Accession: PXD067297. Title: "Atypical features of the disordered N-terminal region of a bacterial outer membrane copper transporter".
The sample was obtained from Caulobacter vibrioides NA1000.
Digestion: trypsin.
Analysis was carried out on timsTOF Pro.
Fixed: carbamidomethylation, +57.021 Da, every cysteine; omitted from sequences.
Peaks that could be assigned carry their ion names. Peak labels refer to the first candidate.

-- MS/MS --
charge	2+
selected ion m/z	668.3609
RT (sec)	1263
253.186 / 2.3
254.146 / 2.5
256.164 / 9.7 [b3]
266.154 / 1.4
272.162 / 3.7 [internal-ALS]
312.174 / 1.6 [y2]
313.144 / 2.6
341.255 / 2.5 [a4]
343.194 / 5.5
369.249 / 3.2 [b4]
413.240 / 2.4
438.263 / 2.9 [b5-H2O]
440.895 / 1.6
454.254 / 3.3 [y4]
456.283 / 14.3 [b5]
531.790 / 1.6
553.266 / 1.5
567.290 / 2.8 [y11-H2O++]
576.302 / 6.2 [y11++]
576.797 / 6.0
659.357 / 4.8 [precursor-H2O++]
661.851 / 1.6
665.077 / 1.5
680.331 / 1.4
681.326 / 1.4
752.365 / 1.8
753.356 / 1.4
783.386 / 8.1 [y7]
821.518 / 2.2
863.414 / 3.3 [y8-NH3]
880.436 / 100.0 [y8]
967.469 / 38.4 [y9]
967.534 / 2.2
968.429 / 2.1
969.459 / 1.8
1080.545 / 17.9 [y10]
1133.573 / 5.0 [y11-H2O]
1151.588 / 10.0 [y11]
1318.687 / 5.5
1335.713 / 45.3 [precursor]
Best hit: AIALSPNTNAAHR
Confidence: 0.99
Modifications: none | Monoisotopic mass: 1334.7055 Da | Mass error: +1.3 ppm | Species: Caulobacter vibrioides | Cleavage: one end was not made by the enzyme